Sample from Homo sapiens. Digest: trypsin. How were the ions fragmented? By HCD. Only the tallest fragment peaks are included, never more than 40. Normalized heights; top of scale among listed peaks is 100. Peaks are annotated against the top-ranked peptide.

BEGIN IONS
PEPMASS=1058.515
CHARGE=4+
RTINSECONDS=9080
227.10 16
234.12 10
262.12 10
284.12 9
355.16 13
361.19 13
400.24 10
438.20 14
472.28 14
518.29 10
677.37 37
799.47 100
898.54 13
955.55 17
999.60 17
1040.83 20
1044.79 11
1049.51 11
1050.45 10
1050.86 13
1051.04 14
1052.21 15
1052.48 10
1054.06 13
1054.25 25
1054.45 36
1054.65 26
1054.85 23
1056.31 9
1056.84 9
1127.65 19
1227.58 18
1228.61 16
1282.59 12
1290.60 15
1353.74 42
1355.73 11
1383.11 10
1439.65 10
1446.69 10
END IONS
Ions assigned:
- 518.29: y(5)
- 799.47: y(8)
- 400.24: y(8)^2
- 898.54: y(9)
- 999.60: y(10)
- 1127.65: y(12)
- 1353.74: y(14)
- 677.37: y(14)^2
- 1290.60: y(36)^3
- 262.12: b(2)
- 361.19: b(3)
- 234.12: a(2)
- 227.10: internal-PE
- 284.12: internal-PEG
- 355.16: internal-PEGA
Ranking: {"NFVENFC(cam)AITGQSLNHVLC(cam)NQDSDLPEGATVPALGLSNK via the M+1 peak": "very weak", "NFVEN(deam)FC(cam)AITGQSLNHVLC(cam)NQDSDLPEGATVPALGLSNK": "very weak", "NFVENFC(cam)AITGQSLN(deam)HVLC(cam)NQDSDLPEGATVPALGLSNK": "very weak", "NFVENFC(cam)AITGQSLNHVLC(cam)N(deam)QDSDLPEGATVPALGLSNK": "very weak"}